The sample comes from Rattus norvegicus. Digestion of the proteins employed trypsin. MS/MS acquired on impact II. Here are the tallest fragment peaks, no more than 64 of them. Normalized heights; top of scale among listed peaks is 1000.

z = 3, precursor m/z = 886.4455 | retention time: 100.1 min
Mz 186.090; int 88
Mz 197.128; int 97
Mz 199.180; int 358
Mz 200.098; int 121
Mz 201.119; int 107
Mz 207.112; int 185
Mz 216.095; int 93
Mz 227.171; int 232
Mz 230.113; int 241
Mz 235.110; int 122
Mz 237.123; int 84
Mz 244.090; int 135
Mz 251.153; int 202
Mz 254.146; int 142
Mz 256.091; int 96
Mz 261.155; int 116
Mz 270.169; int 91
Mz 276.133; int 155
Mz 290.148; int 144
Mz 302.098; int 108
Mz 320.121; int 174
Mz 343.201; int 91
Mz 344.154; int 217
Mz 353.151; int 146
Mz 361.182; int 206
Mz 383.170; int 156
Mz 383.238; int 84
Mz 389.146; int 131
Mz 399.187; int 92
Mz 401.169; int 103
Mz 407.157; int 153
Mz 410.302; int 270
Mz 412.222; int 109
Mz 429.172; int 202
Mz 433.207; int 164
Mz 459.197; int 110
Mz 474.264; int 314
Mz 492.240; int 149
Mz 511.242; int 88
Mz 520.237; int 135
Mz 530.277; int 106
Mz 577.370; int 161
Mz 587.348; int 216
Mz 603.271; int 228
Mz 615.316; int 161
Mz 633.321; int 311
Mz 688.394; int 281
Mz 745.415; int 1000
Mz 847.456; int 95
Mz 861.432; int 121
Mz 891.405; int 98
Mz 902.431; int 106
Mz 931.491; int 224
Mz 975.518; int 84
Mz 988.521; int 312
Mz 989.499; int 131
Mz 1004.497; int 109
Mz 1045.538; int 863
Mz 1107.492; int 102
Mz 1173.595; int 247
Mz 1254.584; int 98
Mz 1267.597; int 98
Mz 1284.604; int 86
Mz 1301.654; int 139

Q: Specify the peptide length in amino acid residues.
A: It contains 24 residues.

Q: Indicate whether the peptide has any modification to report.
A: No, none.

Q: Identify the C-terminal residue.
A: R, that is, arginine.

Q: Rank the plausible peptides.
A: LLFGDSITQFSFQQGGWGTLLADR
How sure: confident
Could also be: -

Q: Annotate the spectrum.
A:
* 199.180 = a2
* 230.113 = int. TQ
* 276.133 = int. QF
* 290.148 = y2
* 320.121 = int. FGD
* 344.154 = y3-NH3
* 361.182 = y3
* 407.157 = int. FGDS
* 433.207 = int. LFGD
* 474.264 = y4
* 587.348 = y5
* 615.316 = b6-H2O
* 633.321 = b6
* 688.394 = y6
* 745.415 = y7
* 847.456 = b8
* 931.491 = y8
* 975.518 = b9
* 988.521 = y9
* 1004.497 = y18-NH3^2
* 1045.538 = y10
* 1173.595 = y11
* 1301.654 = y12

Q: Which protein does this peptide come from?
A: Isoamyl acetate-hydrolyzing esterase 1 homolog (Iah1, Q711G3), residues 19 to 42.

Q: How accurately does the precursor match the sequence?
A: The error is -5.2 ppm relative to the theoretical m/z of 886.4501.

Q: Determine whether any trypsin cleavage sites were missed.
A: None.